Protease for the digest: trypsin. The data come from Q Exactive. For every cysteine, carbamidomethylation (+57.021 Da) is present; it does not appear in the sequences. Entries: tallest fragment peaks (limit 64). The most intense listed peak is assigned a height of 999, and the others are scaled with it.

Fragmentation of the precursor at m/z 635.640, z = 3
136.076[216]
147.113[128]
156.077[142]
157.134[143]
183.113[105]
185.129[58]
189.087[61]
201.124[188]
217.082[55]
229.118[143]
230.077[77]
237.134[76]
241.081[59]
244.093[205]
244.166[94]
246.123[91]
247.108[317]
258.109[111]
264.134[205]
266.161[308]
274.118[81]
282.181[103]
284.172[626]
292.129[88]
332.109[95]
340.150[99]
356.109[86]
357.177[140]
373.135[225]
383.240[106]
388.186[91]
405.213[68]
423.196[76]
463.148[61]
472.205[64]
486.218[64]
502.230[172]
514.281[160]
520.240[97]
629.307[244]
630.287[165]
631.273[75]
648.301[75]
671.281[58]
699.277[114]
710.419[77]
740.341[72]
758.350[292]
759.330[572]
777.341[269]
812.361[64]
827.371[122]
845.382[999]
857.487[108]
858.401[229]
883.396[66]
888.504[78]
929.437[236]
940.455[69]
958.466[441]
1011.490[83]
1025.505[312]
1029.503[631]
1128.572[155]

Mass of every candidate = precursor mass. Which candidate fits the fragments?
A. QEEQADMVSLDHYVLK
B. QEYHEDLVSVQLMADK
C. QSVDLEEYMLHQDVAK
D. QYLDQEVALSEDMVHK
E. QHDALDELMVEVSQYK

D; QYLDQEVALSEDMVHK.

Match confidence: 0.99
Assigned peaks: Imm-Y 136.08, y1+ 147.11, int. AL-CO 157.13, int. LS-H2O 183.11, int. AL 185.13, int. SE-CO 189.09, int. LS 201.12, int. SE 217.08, int. LD 229.12, int. VH 237.13, int. DQ 244.09, int. QE 258.11, a2+ 264.13, y2-H2O+ 266.16, b2-H2O+ 274.12, y2+ 284.17, b2+ 292.13, int. SED 332.11, int. LDQ 357.18, int. DQE 373.14, y3+ 383.24, b3-NH3+ 388.19, b3+ 405.21, y7++ 423.20, int. SEDM 463.15, int. DQEV 472.21, int. LDQE 486.22, b4-H2O+ 502.23, y4+ 514.28, b4+ 520.24, y5+ 629.31, b5-H2O+ 630.29, b5-NH3+ 631.27, b5+ 648.30, y6-H2O+ 740.34, y6+ 758.35, b6-H2O+ 759.33, b6+ 777.34, y7-H2O+ 827.37, y7+ 845.38, b7-H2O+ 858.40, b8-H2O+ 929.44, y8-H2O+ 940.46, y8+ 958.47, y9-H2O+ 1011.49, y9+ 1029.50, y10+ 1128.57